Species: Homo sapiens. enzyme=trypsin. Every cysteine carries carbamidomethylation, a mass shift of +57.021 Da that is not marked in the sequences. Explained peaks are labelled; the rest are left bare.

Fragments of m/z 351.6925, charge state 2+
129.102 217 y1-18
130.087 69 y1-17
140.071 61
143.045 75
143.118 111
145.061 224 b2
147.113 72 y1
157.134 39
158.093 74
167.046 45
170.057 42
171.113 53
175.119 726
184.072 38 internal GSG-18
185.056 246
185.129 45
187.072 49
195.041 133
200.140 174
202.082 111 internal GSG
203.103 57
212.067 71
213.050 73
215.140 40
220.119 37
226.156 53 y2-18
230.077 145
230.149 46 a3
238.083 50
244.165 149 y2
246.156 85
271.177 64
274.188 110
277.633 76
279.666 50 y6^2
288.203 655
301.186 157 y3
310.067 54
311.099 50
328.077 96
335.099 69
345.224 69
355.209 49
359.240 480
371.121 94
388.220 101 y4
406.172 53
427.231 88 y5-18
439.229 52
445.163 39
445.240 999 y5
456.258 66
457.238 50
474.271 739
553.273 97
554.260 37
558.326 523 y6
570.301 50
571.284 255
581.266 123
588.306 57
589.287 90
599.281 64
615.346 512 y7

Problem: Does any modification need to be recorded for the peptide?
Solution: No, none to report.

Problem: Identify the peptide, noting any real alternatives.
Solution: SGLGSGPK
Confidence: near certain

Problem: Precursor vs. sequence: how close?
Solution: Expected m/z 351.6927; deviation -0.5 ppm.

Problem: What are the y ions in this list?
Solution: y1, y2, y3, y4, y5, y6 and y7.